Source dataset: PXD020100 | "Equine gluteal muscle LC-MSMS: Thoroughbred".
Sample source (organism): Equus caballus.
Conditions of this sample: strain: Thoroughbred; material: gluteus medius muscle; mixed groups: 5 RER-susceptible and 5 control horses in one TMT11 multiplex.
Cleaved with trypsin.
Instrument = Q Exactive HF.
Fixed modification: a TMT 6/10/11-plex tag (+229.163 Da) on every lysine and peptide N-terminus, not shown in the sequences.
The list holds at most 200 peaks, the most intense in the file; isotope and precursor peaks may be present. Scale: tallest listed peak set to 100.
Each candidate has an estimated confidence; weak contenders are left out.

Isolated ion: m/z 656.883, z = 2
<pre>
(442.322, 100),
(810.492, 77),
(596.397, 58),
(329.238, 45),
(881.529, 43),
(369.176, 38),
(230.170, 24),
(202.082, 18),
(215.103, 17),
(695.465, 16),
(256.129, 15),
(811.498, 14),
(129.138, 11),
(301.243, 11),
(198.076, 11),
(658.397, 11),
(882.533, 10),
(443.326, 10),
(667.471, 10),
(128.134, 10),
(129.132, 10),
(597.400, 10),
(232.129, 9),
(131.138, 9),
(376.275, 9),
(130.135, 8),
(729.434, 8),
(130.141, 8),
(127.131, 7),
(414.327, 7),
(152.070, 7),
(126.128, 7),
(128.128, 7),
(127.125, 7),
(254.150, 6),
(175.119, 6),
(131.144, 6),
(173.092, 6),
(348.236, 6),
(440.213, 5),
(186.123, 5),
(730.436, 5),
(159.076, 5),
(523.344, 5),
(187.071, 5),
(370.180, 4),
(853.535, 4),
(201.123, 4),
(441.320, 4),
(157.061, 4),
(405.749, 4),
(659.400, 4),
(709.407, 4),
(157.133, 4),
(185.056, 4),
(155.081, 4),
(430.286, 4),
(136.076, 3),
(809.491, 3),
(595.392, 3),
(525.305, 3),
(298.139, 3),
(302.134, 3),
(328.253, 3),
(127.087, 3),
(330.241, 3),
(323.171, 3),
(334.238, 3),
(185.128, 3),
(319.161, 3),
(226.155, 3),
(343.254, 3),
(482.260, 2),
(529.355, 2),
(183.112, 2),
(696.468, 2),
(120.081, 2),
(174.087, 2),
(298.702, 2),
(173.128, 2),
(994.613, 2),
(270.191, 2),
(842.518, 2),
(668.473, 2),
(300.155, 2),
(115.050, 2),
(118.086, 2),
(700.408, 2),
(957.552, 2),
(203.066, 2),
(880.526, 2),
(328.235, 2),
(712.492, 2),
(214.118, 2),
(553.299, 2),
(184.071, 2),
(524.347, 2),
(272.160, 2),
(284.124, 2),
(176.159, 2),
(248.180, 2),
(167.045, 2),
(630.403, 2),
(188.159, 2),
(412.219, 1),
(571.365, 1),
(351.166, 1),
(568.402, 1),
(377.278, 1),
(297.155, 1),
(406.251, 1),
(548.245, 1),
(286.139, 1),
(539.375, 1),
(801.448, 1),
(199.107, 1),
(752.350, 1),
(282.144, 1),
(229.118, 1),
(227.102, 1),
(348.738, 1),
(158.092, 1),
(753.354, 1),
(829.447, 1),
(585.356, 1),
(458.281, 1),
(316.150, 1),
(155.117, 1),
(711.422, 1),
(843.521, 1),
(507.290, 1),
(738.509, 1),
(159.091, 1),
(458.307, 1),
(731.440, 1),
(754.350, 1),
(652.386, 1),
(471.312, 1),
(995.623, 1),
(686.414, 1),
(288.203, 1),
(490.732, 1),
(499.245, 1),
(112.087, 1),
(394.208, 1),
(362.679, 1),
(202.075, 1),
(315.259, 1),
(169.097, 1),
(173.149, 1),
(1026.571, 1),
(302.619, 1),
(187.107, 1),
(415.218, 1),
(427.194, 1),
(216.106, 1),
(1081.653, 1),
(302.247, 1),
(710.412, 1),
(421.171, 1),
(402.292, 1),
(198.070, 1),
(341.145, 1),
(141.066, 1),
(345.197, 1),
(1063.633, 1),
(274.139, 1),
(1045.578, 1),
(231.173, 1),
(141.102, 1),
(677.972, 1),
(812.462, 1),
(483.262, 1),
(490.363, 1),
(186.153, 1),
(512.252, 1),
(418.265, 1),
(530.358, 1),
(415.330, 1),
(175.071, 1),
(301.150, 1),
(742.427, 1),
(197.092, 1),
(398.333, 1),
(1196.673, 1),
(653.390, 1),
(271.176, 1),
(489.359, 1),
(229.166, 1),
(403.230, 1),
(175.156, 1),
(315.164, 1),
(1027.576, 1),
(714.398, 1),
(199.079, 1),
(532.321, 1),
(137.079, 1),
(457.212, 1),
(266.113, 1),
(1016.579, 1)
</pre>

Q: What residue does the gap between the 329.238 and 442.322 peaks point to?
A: The separation is 113.084, consistent with leucine or isoleucine (L/I) at residue mass 113.084.

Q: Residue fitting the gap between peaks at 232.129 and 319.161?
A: Observed 87.032, residue mass 87.032, matched to serine (S).

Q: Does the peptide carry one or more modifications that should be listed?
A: None to report.

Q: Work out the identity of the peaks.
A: 118.086 = y1 +V; 232.129 = y2 +N; 319.161 = y3 +S; 329.238 = b1 +V; 442.322 = b2 +L; 539.375 = b3 +P; 596.397 = b4 +G; 695.465 = b5 +V; 810.492 = b6 +D; 881.529 = b7 +A; 994.613 = b8 +L; 1081.653 = b9 +S; 214.118 = y2-18; 215.103 = y2-17; 301.150 = y3-18; 302.134 = y3-17; 415.218 = y4-17; 1063.633 = b9-18; 301.243 = a1; 414.327 = a2; 568.402 = a4; 667.471 = a5; 853.535 = a7; 127.087 = internal PG-28; 155.081 = internal PG; 157.133 = internal AL-28; 159.076 = internal DA-28; 173.128 = internal LS-28; 174.087 = internal SN-28; 183.112 = internal LS-18; 184.071 = internal SN-18; 185.128 = internal AL; 187.071 = internal DA; 201.123 = internal LS; 202.082 = internal SN; 254.150 = internal PGV; 272.160 = internal ALS; 286.139 = internal VDA; 297.155 = internal LSN-18; 300.155 = internal DAL; 315.164 = internal LSN; 369.176 = internal PGVD; 440.213 = internal PGVDA; 553.299 = internal PGVDAL; 230.170 = tag ion; 126.128 = tag reporter; 127.125 = tag reporter; 127.131 = tag reporter; 128.128 = tag reporter; 128.134 = tag reporter; 129.132 = tag reporter; 129.138 = tag reporter; 130.135 = tag reporter; 130.141 = tag reporter; 131.138 = tag reporter; 131.144 = tag reporter; 216.106 = y2-17 iso1; 231.173 = tag ion iso1; 302.247 = a1 iso1; 330.241 = b1 iso1; 370.180 = internal PGVD iso1; 415.330 = a2 iso1; 443.326 = b2 iso1; 597.400 = b4 iso1; 668.473 = a5 iso1; 696.468 = b5 iso1; 811.498 = b6 iso1; 882.533 = b7 iso1; 995.623 = b8 iso1

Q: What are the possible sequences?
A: VLPGVDALSNV
Conf.: 99%

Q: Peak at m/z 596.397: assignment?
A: Ion: b4. m/z: 596.397. Corresponds to the first 4 residues (VLPG), charge 1+.

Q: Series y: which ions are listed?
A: y1, y2 and y3.

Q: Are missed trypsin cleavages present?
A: No.